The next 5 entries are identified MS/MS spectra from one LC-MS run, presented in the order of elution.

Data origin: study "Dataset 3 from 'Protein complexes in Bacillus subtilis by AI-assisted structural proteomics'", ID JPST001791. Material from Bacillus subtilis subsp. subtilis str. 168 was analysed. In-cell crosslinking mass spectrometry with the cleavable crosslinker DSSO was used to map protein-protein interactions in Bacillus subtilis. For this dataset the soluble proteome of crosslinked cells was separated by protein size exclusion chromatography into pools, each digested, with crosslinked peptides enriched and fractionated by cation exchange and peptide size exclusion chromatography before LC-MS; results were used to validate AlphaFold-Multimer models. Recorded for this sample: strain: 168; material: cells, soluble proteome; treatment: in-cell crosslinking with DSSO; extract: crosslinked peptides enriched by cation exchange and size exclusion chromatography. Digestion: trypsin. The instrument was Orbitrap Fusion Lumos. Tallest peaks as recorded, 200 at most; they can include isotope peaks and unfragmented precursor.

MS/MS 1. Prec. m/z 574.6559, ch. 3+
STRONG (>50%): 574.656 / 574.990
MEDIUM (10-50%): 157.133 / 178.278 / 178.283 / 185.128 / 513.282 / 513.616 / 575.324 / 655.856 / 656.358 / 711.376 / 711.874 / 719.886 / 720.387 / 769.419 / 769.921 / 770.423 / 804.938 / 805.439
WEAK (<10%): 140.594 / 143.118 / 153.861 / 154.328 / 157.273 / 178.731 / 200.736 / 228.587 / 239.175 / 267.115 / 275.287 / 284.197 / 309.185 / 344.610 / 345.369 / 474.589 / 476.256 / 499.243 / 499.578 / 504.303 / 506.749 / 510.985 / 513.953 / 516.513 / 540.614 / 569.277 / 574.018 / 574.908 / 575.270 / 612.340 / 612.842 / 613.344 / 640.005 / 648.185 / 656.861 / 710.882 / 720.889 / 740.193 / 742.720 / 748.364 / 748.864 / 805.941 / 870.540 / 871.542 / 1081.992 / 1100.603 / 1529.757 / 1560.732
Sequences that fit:
  LAVQSTDHPTALVLTR (90%)
Molecular formula: C75H128N22O24; Source protein: Transketolase (tkt, P45694); Residues the ladder does not order: T6-D7, P9-R16
Peak labels: precursor^3+ 13C 574.990, precursor^3+ 574.656, y14^2+ 13C 769.921, y14^2+ 769.419, precursor^3+ 13C2 575.324, y13^2+ 719.886, y12^2+ 13C 656.358, y13^2+ 13C 720.387, y12^2+ 655.856, y14^2+ 13C2 770.423, y15^2+ 13C 805.439, b2 185.128, y15^2+ 804.938, y14^3+ 513.282, y13-NH3^2+ 13C 711.874, a2 157.133, y14^3+ 13C 513.616, y13-NH3^2+ 711.376, y8 870.540, y13^2+ 13C2 720.889, b3 284.197, y15^2+ 13C2 805.941, y12^2+ 13C2 656.861, y8 13C 871.542, y9^2+ 504.303, y13-H2O^2+ 710.882, y11^2+ 612.340, y14^3+ 13C2 513.953

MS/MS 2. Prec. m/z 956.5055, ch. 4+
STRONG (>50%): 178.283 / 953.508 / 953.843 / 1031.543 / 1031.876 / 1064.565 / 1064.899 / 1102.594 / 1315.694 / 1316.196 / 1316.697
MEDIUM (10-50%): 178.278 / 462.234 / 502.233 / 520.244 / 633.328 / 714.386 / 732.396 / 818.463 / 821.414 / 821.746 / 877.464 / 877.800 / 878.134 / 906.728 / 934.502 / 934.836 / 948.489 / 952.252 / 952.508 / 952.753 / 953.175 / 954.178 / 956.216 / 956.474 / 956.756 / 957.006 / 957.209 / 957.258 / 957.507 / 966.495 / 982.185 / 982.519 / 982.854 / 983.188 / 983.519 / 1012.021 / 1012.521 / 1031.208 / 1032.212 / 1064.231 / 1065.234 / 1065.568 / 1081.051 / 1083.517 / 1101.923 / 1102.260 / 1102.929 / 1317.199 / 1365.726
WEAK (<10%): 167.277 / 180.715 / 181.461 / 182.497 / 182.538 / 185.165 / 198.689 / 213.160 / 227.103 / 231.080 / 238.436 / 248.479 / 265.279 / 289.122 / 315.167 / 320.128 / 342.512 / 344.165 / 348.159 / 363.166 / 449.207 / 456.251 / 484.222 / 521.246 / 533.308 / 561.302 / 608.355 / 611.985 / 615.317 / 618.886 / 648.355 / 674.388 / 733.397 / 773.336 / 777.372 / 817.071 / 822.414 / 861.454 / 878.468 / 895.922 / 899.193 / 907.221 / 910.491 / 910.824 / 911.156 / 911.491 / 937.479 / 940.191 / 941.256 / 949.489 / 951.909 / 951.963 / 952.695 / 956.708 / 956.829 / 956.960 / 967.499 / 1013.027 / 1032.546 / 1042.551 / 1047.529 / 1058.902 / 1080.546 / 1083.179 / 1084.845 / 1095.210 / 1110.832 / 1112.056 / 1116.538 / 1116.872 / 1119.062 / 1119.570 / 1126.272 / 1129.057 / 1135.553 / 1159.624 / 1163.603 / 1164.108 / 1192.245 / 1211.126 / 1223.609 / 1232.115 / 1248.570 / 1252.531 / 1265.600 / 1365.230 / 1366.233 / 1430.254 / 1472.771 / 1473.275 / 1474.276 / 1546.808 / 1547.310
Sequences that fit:
  SIM[Oxidation]TAIVFSGAVPIFIHPEIDNELGISHGITLESAK (90%)
Molecular formula: C173H276N42O53S; Source protein: Arginine decarboxylase (speA, P21885); Residues the ladder does not order: S1-M3, G10-A11, P13-I16, P18-I26, S27-H28, G29-I30, T31-K36
Peak labels: y24^2+ 13C 1316.196, y24^2+ 13C2 1316.697, y29^3+ 13C2 1031.876, y29^3+ 13C 1031.543, y30^3+ 13C 1064.565, y30^3+ 13C2 1064.899, y27^3+ 13C2 953.843, y24^2+ 1315.694, y27^3+ 13C 953.508, y31^3+ 13C2 1102.594, y30^3+ 1064.231, y29^3+ 1031.208, y31^3+ 13C 1102.260, y28^3+ 13C2 982.854, y24^3+ 877.464, y24^3+ 13C 877.800, y28^3+ 13C 982.519, y27^3+ 953.175, y29^3+ 13C3 1032.212, y24^3+ 13C2 878.134, y24^2+ 13C3 1317.199, b5-H2O 502.233, b5 520.244, y28^3+ 982.185, y30^3+ 13C3 1065.234, y31^3+ 13C3 1102.929, precursor-NH3^4+ 13C2 952.753, y19^2+ 13C 1012.521, b6 633.328, b7 732.396, y27^3+ 13C3 954.178, y28^3+ 13C3 983.188, y31^3+ 1101.923, y19^2+ 1012.021, b7-H2O 714.386, b9-H2O 948.489, y20^2+ 13C 1081.051, b9 966.495, y25^2+ 13C 1365.726, precursor-NH3^4+ 952.252, y8 818.463, precursor-NH3^4+ 13C 952.508, b6-H2O 615.317, y25^3+ 13C 910.824, y19^2+ 13C2 1013.027, b9 13C 967.499, y28^2+ 1472.771, internal-SGAV 315.167, y25^2+ 1365.230, internal-PIFIH 608.355, y24^3+ 13C3 878.468, b5 13C 521.246, y28^2+ 13C 1473.275, b4 449.207, y25^3+ 910.491, y20^2+ 1080.546, y25^3+ 13C3 911.491, b3 348.159, y25^2+ 13C2 1366.233, y6 648.355, y25^3+ 13C2 911.156, y10 1042.551, internal-FSGA 363.166, b7 13C 733.397, b9-H2O 13C 949.489, internal-M[Oxidation]TA 320.128, b8-H2O 861.454, internal-PE 227.103, internal-IV-CO 185.165, internal-IV 213.160

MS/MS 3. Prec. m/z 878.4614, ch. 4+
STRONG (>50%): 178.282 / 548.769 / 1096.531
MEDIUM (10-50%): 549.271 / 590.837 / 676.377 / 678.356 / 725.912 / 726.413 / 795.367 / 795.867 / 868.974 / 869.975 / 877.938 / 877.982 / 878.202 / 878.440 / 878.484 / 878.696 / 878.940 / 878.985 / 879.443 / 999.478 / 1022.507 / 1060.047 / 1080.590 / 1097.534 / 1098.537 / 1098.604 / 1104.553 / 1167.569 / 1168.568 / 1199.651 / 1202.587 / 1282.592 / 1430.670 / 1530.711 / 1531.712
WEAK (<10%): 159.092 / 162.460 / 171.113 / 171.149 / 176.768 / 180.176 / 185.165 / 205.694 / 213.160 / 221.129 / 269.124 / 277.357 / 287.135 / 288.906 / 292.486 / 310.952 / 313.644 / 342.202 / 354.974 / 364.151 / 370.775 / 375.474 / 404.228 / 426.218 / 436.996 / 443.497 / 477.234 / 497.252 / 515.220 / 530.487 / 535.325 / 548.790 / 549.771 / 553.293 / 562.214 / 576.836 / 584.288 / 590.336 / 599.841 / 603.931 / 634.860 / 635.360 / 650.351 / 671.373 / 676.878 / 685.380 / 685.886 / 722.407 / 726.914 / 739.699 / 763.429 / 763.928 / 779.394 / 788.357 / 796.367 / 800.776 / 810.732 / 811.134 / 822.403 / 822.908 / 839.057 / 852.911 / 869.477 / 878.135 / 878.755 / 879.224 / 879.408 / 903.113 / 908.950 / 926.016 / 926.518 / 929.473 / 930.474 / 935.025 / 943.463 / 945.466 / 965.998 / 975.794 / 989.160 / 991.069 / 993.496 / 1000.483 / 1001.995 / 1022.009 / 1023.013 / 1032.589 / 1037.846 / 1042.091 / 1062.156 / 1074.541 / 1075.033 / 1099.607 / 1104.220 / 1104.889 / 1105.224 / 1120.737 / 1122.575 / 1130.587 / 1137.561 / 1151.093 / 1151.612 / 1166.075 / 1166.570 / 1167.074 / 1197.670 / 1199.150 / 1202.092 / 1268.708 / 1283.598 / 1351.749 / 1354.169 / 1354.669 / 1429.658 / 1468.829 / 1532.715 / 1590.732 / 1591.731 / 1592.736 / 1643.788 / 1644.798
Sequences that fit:
  VLELKVEEGTVATVGQTIITFDAPGYEDLQFK (99%)
Molecular formula: C160H252N36O52; Source protein: Dihydrolipoyllysine-residue acetyltransferase component of pyruvate dehydrogenase complex (pdhC, P21883); Residues the ladder does not order: V1-L2, L4-T10, T17-I18, G25-Y26, L29-K32
Peak labels: y9^2+ 548.769, y9 1096.531, y9 13C 1097.534, y9^2+ 13C 549.271, b14-H2O^2+ 725.912, b13-H2O^2+ 676.377, b14-H2O^2+ 13C 726.413, y10 1167.569, b10 1098.604, y11 1282.592, y18^2+ 13C 1022.507, y13 1530.711, y9 13C2 1098.537, y8 999.478, b10-H2O 1080.590, y13 13C 1531.712, y10 13C 1168.568, b23-H2O^2+ 13C 1199.651, b17-H2O^2+ 13C2 869.975, y12 13C 1430.670, b17-H2O^2+ 868.974, y6 779.394, y10^2+ 584.288, y18^2+ 1022.009, b18-NH3^2+ 13C 926.518, b12^2+ 634.860, b2 213.160, y8 13C 1000.483, b13-H2O^2+ 13C 676.878, y17^2+ 993.496, internal-TFD 364.151, b12^2+ 13C 635.360, y18^2+ 13C2 1023.013, b3 342.202, b23-H2O^2+ 1199.150, y12 1429.658, b10 13C 1099.607, b14-H2O^2+ 13C2 726.914, y14^2+ 822.403, y13 13C2 1532.715, internal-ITFD 477.234, y14 1643.788, y11 13C 1283.598, b13^2+ 13C 685.886, b12 1268.708, b15^2+ 763.429, b14 1468.829, y14 13C 1644.798, b17-H2O^2+ 13C 869.477, b11-H2O^2+ 590.336, y14^2+ 13C 822.908, internal-GQT-H2O 269.124, b18-NH3^2+ 926.016, b13^2+ 685.380, y16^2+ 929.473, b20-H2O^2+ 1032.589, internal-GQT 287.135, y9^2+ 13C2 549.771, b11 1197.670, a2 185.165, b19^2+ 991.069, y5 650.351, b15^2+ 13C 763.928, internal-VA 171.113, b13-H2O 1351.749, y3-H2O 404.228, y4 535.325, internal-PGYED 562.214

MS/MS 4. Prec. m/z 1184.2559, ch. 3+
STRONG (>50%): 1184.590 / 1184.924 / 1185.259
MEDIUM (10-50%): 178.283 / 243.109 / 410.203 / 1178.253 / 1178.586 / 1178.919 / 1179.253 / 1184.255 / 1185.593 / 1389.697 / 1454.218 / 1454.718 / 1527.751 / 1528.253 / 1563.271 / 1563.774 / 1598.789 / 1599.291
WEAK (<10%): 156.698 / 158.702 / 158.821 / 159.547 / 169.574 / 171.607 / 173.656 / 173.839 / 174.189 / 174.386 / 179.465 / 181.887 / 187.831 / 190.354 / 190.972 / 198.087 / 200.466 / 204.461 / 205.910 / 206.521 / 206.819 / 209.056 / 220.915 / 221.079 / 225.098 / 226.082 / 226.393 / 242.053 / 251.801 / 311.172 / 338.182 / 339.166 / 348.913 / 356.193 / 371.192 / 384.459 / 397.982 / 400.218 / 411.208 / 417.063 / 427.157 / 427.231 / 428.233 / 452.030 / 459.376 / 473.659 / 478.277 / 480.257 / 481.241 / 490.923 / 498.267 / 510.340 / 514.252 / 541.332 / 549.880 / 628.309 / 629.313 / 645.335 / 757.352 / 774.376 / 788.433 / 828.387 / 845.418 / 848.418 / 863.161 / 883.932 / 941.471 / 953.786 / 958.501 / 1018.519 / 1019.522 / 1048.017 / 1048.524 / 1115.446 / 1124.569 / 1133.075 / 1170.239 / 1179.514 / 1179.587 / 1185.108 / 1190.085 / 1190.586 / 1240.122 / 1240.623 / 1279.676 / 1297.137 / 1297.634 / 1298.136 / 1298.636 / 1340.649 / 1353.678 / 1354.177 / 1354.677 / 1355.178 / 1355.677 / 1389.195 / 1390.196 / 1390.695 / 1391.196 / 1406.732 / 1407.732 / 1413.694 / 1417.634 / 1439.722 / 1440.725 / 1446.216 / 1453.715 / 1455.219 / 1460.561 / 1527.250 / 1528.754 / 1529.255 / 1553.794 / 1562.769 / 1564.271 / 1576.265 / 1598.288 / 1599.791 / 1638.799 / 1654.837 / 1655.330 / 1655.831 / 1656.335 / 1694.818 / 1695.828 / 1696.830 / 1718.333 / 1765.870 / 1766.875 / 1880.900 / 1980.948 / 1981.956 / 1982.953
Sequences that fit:
  QNIAAFEALDVDAVITNAGGC[+71.0371]GAFLTEYDHLLK (90%)
Source protein: Probable glycolate oxidase iron-sulfur subunit (glcF, P94534)
Peak labels: precursor^3+ 13C2 1184.924, precursor^3+ 13C 1184.590, precursor^3+ 13C3 1185.259, precursor-H2O^3+ 13C2 1178.919, precursor^3+ 1184.255, y27^2+ 13C 1454.218, y28^2+ 13C2 1528.253, y28^2+ 13C 1527.751, precursor-H2O^3+ 13C3 1179.253, y29^2+ 13C 1563.271, precursor-H2O^3+ 13C 1178.586, y30^2+ 13C 1598.789, y30^2+ 13C2 1599.291, precursor-H2O^3+ 1178.253, y27^2+ 13C2 1454.718, y12-NH3 1389.697, b2 243.109, y29^2+ 13C2 1563.774, b4-NH3 410.203, y25^2+ 13C 1354.177, b3 356.193, y27^2+ 1453.715, y29^2+ 13C3 1564.271, b5-NH3 481.241, y24^2+ 13C2 1298.136, y24^2+ 13C 1297.634, y22^2+ 13C 1190.586, b3-NH3 339.166, y28^2+ 1527.250, y28^2+ 13C3 1528.754, y29^2+ 1562.769, y30^2+ 13C3 1599.791, y31^2+ 13C2 1655.831, y15 1694.818, y30^2+ 1598.288, y12-NH3 13C 1390.695, y27^2+ 13C3 1455.219, b5 498.267, y22^2+ 1190.085, y18 13C 1981.956, y26^2+ 1389.195, y24^2+ 13C3 1298.636, y15 13C 1695.828, b6-NH3 628.309, y31^2+ 13C 1655.330, y18 1980.948, b4 427.231, b6 645.335, y24^2+ 1297.137, y25^2+ 1353.678, y25^2+ 13C2 1354.677, y12 1406.732, y8 13C 1019.522, y18 13C2 1982.953, y8 1018.519, b7-NH3 757.352, y12 13C 1407.732, b6-NH3 13C 629.313, y25^2+ 13C3 1355.178, y4 510.340, b2-H2O 225.098, y31^2+ 13C3 1656.335, b4-NH3 13C 411.208, y16 1765.870, internal-ITNA 400.218, b7 774.376, b8-NH3 828.387, b14-H2O 13C 1440.725, y31^2+ 1654.837, y15 13C2 1696.830, b5-H2O 480.257, y16 13C 1766.875, b8 845.418, b3-H2O 338.182, b15-NH3 1553.794, b9 958.501, y6 788.433, b14-H2O 1439.722, b13-H2O 1340.649, b9-NH3 941.471, b2-NH3 226.082

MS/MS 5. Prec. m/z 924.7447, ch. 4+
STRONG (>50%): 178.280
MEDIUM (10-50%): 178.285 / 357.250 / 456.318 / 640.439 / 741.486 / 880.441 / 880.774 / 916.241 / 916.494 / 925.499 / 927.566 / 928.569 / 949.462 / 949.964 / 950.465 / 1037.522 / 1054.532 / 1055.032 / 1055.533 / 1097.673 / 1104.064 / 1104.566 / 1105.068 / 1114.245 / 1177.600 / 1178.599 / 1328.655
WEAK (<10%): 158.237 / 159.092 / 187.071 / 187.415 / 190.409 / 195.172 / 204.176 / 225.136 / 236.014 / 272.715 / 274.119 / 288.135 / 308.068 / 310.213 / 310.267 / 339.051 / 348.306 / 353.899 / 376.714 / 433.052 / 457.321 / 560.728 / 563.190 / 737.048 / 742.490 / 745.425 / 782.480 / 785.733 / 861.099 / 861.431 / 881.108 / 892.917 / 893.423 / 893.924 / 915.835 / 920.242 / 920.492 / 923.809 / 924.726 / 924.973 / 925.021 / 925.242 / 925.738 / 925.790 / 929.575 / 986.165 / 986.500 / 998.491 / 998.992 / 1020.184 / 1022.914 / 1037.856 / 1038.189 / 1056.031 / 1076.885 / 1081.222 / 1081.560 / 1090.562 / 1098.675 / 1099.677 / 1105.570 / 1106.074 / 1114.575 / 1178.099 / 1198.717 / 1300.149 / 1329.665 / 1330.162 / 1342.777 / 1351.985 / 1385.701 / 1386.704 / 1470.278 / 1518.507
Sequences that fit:
  KLADALGITEEDFHEDLPIVFGSTGIWTAIVPLK (90%)
Molecular formula: C172H267N39O51; Residues the ladder does not order: K1-I8, T9-D16, P18-I19, G22-S23, A29-I30, P32-K34
Peak labels: y3 357.250, b20^2+ 13C 1104.566, b19^2+ 13C 1055.032, b17^2+ 13C 949.964, b19^2+ 13C2 1055.533, b17^2+ 949.462, y8 927.566, b20^2+ 1104.064, b20^2+ 13C2 1105.068, b19^2+ 1054.532, b17^2+ 13C2 950.465, y4 456.318, y6 640.439, y8 13C 928.569, y10 1097.673, y7 741.486, b21^2+ 13C2 1178.599, b21^2+ 1177.600, b25^2+ 1328.655, b21^2+ 13C 1178.099, y10 13C 1098.675, b20^2+ 13C3 1105.570, y13 1342.777, b16^2+ 13C 893.423, precursor-H2O^4+ 920.242, b8 782.480, y14^2+ 745.425, b19^2+ 13C3 1056.031, b13-H2O 13C 1386.704, y8 13C2 929.575, imm(W) 159.092, y7 13C 742.490, b16^2+ 892.917, y11 1198.717, y4 13C 457.321, y10 13C2 1099.677, precursor-NH3^4+ 920.492, b13-H2O 1385.701, b24^2+ 1300.149, b16^2+ 13C2 893.924, internal-PIV 310.213, internal-WT 288.135, internal-AD 187.071